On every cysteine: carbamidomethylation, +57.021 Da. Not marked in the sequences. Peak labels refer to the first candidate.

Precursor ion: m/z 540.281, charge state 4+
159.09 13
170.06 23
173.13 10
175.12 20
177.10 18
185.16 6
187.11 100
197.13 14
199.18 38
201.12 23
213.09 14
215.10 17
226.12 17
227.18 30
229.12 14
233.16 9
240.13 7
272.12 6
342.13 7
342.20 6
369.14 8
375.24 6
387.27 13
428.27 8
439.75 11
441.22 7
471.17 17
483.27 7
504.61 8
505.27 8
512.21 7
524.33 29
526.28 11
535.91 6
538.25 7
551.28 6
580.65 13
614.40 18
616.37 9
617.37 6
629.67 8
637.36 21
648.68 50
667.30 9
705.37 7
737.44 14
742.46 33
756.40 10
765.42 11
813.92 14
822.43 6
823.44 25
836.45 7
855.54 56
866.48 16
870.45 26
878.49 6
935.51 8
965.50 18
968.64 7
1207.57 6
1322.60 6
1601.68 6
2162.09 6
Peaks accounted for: 175.12 = y1, 187.11 = a2, 215.10 = b2, 272.12 = b3, 387.27 = y3, 504.61 = y12+++, 524.33 = y4, 580.65 = y14+++, 629.67 = y15+++, 648.68 = y16+++, 737.44 = y6, 756.40 = y12++, 813.92 = y13++, 866.48 = y7, 870.45 = y14++
Assignment: DVGFLDNRDFIENVHLVR (confidence 0.99)
Mods: none | Calculated monoisotopic mass: 2157.0967 Da | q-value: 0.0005 | Protein match: Transcription factor PDR1 (PDR1, P12383) | Neutral mass: 2157.095 Da | Order not fixed by the main ion series: D1-V2, N7-I11, N13-V14, L16-V17

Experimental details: The sample originates from Saccharomyces cerevisiae. enzyme=trypsin. For these measurements the instrument was Q Exactive and fragmentation was done by HCD.